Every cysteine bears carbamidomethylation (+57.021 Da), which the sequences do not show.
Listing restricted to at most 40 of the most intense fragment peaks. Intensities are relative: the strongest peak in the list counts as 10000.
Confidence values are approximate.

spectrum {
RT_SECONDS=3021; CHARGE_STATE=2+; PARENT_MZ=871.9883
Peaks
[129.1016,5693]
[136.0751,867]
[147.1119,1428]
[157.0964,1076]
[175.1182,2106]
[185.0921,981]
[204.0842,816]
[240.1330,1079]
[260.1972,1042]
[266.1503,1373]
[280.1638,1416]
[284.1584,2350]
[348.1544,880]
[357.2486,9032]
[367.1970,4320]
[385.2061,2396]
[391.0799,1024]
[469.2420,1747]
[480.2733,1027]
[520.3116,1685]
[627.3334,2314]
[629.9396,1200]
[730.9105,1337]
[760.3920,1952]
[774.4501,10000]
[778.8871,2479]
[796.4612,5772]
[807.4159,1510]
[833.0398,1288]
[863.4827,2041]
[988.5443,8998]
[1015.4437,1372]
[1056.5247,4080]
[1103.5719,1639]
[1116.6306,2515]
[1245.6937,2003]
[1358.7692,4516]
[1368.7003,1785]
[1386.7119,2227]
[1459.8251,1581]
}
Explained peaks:
147.1119,y(1)+
260.1972,y(2)+
357.2486,y(3)+
520.3116,y(4)+
988.5443,y(8)+
1116.6306,y(9)+
1245.6937,y(10)+
1358.7692,y(11)+
1459.8251,y(12)+
185.0921,b(2)+
284.1584,b(3)+
385.2061,b(4)+
627.3334,b(6)+
1386.7119,b(12)+
129.1016,y(1)-H2O+
266.1503,b(3)-H2O+
367.1970,b(4)-H2O+
480.2733,b(5)-H2O+
1368.7003,b(12)-H2O+
157.0964,a(2)+
863.4827,prec-NH3++
469.2420,KPDQ internal
136.0751,imm(Y)
Putative peptide: SPVTLEKPDQKYPLK
Posterior probability: 0.99
PTMs: none
Monoisotopic mass: 1741.9614 Da
Explained intensity: 61%
Bond coverage: 10 of 14
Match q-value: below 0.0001
From protein: NADH-cytochrome b5 reductase (MEDL_24810, A0A8S3RX71)

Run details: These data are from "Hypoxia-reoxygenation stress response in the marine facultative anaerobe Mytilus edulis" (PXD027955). The sample derives from Mytilus edulis. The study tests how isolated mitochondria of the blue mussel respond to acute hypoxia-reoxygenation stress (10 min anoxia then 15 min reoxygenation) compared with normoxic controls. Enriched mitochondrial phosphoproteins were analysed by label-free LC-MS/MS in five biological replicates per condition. Digestion of the proteins employed trypsin. These spectra were measured on Q Exactive.